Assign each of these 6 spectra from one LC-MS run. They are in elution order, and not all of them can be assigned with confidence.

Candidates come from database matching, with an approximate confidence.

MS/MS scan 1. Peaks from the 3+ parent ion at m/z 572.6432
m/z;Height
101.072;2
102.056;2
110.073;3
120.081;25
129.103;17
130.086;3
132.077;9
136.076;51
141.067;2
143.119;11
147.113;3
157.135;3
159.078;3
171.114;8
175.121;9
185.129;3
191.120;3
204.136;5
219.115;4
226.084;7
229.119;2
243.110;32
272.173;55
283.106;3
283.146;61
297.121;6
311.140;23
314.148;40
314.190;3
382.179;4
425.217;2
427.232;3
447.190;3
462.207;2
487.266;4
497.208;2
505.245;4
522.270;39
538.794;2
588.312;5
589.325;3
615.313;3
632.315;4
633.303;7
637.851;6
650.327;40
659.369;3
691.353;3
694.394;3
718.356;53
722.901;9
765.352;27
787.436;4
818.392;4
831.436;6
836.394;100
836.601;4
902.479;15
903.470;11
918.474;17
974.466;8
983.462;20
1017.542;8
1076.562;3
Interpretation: GDVGLVVSSHAYVEKR
Chance of being right: 90%
Close rivals: none close
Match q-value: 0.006 | Source protein: NADH:flavin oxidoreductase (C3Y92_04600, A0A4P6HKY1)
Peaks accounted for: 175.12 (y1); 694.39 (y5); 902.48 (y7); 1076.56 (y9); 588.31 (y10(2+)); 637.85 (y11(2+)); 722.90 (y13(2+)); 311.14 (b4-H2O); 102.06 (immonium E); 110.07 (immonium H); 136.08 (immonium Y)
Probable co-eluting peptide: NQAIPAYDPR/2 at m/z 572.79, with 243.11 (b2); 272.17 (y2); 314.15 (b3); 427.23 (b4); 718.36 (y6); 831.44 (y7)

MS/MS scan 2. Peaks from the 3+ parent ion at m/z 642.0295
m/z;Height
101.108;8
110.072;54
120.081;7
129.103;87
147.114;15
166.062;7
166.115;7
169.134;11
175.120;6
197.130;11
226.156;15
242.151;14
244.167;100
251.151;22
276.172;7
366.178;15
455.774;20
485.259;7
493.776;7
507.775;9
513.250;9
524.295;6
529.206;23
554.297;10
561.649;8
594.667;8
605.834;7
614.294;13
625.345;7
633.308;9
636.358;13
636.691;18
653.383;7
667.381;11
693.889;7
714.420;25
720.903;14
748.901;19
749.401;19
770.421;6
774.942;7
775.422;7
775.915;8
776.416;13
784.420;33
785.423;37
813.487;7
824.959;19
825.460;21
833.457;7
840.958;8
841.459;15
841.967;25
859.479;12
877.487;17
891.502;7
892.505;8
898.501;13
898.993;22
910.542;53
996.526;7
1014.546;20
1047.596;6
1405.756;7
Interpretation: AAVIENGKITAAPELDRR
Chance of being right: 90%
Close rivals: none close
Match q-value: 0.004 | Source protein: FMN-binding glutamate synthase family protein (C3Y92_08075, A0A4P6HPT4)
Peaks accounted for: 175.12 (y1); 166.12 (y2(2+)); 785.42 (y6); 720.90 (y13(2+)); 841.97 (y15(2+)); 561.65 (y15(3+)); 891.50 (y16(2+)); 594.67 (y16(3+)); 242.15 (b3); 776.42 (y14-H2O(2+)); 833.46 (y15-NH3(2+)); 636.36 (precursor-NH3(3+)); 101.11 (immonium K); 636.69 (precursor-NH3(3+)+i)

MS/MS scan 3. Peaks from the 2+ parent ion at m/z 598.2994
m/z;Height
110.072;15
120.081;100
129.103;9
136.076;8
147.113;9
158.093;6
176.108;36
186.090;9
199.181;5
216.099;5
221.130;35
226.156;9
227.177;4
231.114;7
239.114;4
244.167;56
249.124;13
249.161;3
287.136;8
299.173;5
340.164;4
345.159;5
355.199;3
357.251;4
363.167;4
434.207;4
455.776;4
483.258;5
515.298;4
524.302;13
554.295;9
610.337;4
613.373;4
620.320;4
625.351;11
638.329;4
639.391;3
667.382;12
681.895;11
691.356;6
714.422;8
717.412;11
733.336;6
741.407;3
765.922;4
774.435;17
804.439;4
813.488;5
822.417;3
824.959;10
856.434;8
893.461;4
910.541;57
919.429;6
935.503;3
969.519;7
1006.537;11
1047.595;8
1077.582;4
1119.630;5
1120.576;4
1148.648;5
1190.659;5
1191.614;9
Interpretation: LYSVAMSPDGR
Chance of being right: 60%
Close rivals: none of these (40%)
Peaks accounted for: 733.34 (y7); 919.43 (y9); 158.09 (y1-NH3); 249.16 (a2); 136.08 (immonium Y)

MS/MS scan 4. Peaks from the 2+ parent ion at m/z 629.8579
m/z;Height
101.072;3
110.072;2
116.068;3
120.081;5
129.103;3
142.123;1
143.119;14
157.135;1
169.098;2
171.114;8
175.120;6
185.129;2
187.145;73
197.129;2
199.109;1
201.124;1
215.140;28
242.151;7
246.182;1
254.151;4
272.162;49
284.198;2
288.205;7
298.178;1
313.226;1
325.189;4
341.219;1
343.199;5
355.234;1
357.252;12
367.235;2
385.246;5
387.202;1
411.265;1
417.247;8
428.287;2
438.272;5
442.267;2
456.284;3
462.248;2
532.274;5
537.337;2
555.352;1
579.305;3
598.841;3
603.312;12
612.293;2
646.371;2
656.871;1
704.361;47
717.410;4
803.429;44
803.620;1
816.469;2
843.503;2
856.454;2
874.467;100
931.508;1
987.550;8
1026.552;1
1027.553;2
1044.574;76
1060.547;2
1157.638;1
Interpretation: TLGIAVTADELR
Chance of being right: 99%
Close rivals: none close
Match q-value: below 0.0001 | Source protein: Periplasmic chaperone PpiD (C3Y92_03140, A0A4P6HMG5)
Peaks accounted for: 175.12 (y1); 288.21 (y2); 417.25 (y3); 532.27 (y4); 603.31 (y5); 704.36 (y6); 803.43 (y7); 874.47 (y8); 987.55 (y9); 1044.57 (y10); 215.14 (b2); 272.16 (b3); 385.25 (b4); 456.28 (b5); 555.35 (b6); 856.45 (y8-H2O); 1027.55 (y10-NH3); 197.13 (b2-H2O); 254.15 (b3-H2O); 367.24 (b4-H2O); 438.27 (b5-H2O); 537.34 (b6-H2O); 187.15 (a2); 357.25 (a4); 428.29 (a5); 143.12 (internal LG-CO); 157.14 (internal IA-CO); 171.11 (internal LG); 185.13 (internal IA); 201.12 (internal VT); 242.15 (internal GIA); 284.20 (internal LGI); 341.22 (internal GIAV); 343.20 (internal AVTA); 355.23 (internal LGIA)
Probable co-eluting peptide: TPEDVAWVVSR/2 at m/z 629.83, with 199.11 (b2); 646.37 (y5); 717.41 (y6); 931.51 (y8); 1060.55 (y9)

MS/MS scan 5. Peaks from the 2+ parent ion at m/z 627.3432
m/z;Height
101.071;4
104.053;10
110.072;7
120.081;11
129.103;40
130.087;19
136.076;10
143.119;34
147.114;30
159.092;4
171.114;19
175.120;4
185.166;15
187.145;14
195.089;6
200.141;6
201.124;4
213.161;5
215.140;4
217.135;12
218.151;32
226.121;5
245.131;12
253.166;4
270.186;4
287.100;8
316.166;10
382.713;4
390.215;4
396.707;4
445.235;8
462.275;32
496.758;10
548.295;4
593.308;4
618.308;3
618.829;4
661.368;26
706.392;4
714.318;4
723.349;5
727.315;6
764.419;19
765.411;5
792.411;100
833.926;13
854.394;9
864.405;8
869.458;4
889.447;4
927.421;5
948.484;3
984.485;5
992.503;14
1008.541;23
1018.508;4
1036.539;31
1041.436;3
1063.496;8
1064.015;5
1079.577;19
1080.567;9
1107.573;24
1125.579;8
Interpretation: IRDYLMPFAK
Chance of being right: 99%
Close rivals: none close
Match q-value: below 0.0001 | Source protein: ATPase (C3Y92_05965, A0A4P6HI36)
Peaks accounted for: 147.11 (y1); 218.15 (y2); 462.28 (y4); 593.31 (y5); 706.39 (y6); 869.46 (y7); 984.49 (y8); 661.37 (b5); 792.41 (b6); 396.71 (b6(2+)); 889.45 (b7); 445.24 (b7(2+)); 1036.54 (b8); 1107.57 (b9); 129.10 (y1-H2O); 130.09 (y1-NH3); 200.14 (y2-H2O); 201.12 (y2-NH3); 253.17 (b2-NH3); 1018.51 (b8-H2O); 764.42 (a6); 1008.54 (a8); 1079.58 (a9); 618.83 (precursor-NH3(2+)); 217.14 (internal LM-CO); 245.13 (internal LM); 316.17 (internal PFA); 104.05 (immonium M); 120.08 (immonium F); 136.08 (immonium Y)

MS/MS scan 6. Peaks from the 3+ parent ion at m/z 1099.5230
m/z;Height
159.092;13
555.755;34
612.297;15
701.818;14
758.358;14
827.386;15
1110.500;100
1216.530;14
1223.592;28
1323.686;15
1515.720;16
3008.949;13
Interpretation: EFIMDHSPTASWLSTAEAVLPADHDWVDR
Chance of being right: 60%
Close rivals: none of these (40%)
Peaks accounted for: 827.39 (y6); 1110.50 (y9); 555.76 (y9(2+)); 1223.59 (y10); 612.30 (y10(2+)); 1216.53 (b11); 701.82 (b12(2+)); 1515.72 (b13); 758.36 (b13(2+)); 159.09 (immonium W)

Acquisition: Label-free proteomics of sulfate-reducing bacteria grown on different alcohols as electron donors, with lactate as a non-alcohol control, to identify the alcohol dehydrogenases and aldehyde oxidoreductases used. Desulfofundulus kuznetsovii TPOSR was grown on methanol, ethanol, propanediols, butanol, pentanol and heptanol, with and without cobalt and vitamin B12. Desulfofundulus australicum and Solidesulfovibrio carbinolicus were grown on methanol, ethanol and lactate, in biological triplicates. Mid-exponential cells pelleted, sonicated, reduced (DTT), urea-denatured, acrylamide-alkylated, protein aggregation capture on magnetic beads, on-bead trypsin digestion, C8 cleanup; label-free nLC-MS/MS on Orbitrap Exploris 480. Sample conditions: material: cells; genotype: wild type; treatment: electron donor: methanol; dose: 20 mM; medium: sulfate basal medium with cobalt and vitamin B12; time: mid-exponential phase. Digestion was done with trypsin. How were the spectra acquired? On Orbitrap Exploris 480, using HCD.